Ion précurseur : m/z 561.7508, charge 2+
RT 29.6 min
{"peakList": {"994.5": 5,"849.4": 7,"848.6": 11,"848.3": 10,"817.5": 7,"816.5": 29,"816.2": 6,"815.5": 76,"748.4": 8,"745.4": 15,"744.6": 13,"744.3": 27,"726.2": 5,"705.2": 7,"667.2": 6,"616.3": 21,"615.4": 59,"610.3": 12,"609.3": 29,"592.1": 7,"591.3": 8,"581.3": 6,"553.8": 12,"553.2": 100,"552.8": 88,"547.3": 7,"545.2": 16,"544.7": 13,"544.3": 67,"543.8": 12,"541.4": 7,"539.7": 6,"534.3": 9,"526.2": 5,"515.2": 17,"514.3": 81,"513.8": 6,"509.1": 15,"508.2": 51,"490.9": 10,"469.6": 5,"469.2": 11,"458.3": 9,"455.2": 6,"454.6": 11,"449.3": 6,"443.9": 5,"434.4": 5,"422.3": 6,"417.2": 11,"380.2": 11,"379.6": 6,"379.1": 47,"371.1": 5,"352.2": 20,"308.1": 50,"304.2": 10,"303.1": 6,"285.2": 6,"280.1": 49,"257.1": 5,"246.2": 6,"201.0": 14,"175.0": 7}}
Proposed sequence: C(+57.02)FAETPNQR 99%
PTMs: carbamidomethylation on C1
Molecular formula: C46H71N15O16S
Precursor error: -4.8 ppm
Bonds covered: 6 of 8
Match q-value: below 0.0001
Source protein: Tr-type G domain-containing protein (AB1Y20_002218, A0AB34JAH3)
Precursor neutral mass: 1121.487 Da
Residues whose order the peaks leave open: C1-F2, Q8-R9
Peak annotations: [(303.1, "y2"), (417.2, "y3"), (514.3, "y4"), (615.4, "y5"), (744.3, "y6"), (815.5, "y7"), (308.1, "b2"), (379.1, "b3"), (508.2, "b4"), (609.3, "b5"), (285.2, "y2-H2O"), (591.3, "b5-H2O"), (280.1, "a2"), (581.3, "a5"), (553.2, "parent-H2O(2+)"), (509.1, "b4 13C"), (515.2, "y4 13C"), (610.3, "b5 13C"), (616.3, "y5 13C")]

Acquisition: Sample from Prymnesium parvum. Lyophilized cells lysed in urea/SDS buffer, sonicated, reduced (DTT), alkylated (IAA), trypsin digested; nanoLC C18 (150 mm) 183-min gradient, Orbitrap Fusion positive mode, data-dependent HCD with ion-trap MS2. The sample: strain: 12B1; material: lyophilized cell pellet; extract: tryptic peptides (urea/SDS lysate). The enzyme used for digestion was trypsin. Mass spectrometer Orbitrap Fusion, fragmentation CID. Fragments were measured at unit resolution, so match them within 0.5 m/z.